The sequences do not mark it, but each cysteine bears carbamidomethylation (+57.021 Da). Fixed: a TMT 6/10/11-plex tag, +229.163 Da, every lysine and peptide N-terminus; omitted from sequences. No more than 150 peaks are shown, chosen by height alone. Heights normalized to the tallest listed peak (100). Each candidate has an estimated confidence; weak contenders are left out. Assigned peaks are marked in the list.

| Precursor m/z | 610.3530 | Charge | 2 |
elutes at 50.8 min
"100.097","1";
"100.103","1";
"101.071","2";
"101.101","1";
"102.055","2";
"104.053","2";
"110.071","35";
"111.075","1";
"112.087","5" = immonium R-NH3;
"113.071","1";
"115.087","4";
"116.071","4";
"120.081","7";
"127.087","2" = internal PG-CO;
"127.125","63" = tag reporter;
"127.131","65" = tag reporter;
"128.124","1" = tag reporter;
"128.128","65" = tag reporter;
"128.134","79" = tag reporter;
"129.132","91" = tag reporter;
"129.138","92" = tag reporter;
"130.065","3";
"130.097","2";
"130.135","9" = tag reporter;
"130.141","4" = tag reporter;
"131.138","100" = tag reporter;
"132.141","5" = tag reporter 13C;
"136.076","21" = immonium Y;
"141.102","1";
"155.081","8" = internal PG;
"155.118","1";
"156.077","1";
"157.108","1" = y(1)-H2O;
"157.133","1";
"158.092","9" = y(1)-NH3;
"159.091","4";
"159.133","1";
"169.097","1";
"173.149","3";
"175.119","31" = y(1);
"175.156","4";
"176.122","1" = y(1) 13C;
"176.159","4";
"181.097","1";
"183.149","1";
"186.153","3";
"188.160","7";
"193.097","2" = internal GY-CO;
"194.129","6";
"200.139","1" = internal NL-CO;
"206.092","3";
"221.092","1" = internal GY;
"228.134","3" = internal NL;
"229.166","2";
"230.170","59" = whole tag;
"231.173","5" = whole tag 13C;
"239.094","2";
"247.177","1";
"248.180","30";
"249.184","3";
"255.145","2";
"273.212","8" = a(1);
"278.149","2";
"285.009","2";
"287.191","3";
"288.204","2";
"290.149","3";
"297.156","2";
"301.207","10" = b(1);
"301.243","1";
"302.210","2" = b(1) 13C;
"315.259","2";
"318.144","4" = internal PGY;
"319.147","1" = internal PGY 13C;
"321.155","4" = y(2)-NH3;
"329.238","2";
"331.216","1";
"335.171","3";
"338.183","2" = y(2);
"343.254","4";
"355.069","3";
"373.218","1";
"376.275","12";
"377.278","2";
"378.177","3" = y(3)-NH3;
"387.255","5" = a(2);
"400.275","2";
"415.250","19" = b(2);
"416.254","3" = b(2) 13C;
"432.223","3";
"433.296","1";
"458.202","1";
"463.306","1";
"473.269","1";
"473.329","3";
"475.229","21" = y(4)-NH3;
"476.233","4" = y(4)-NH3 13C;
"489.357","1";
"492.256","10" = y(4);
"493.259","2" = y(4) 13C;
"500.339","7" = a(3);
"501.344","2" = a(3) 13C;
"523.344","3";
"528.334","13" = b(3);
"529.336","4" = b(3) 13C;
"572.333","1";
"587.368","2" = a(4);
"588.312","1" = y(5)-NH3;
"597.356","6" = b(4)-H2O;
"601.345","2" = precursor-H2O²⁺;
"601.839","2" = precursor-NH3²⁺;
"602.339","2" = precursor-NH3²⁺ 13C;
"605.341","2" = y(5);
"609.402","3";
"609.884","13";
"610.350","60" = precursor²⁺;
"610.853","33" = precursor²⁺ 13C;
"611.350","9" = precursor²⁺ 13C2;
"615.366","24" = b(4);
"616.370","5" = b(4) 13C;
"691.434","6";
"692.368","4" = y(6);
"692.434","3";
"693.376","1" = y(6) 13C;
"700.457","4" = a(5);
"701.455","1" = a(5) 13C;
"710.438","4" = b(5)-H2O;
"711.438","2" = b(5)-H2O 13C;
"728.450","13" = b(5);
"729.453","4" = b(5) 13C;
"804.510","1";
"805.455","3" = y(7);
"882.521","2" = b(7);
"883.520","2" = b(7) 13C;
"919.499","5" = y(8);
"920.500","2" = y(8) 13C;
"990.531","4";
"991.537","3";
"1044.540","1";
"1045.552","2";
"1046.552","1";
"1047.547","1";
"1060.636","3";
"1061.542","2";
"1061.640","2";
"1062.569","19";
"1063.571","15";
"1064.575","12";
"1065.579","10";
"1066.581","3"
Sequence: ANLSLPGYR (high)
Modified residues: only the fixed ones; Chemical formula: C52[13C]4H91N14[15N]O15; Calculated monoisotopic mass: 1218.6924 Da; Bond coverage: 7 of 8; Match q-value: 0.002; Protein match: Lymphocyte cytosolic protein 1 (L-plastin) (LCP1, A0A669DPK6); Organism: Oreochromis niloticus; Precursor neutral mass: 1218.691 Da; Peptide ends: one end was not made by the enzyme

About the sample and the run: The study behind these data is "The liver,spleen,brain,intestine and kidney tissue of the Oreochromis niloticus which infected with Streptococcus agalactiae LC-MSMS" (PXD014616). The sample comes from Oreochromis niloticus niloticus. The sample: fraction: 10. Cleaved with trypsin. How were the spectra acquired? On Q Exactive, using HCD.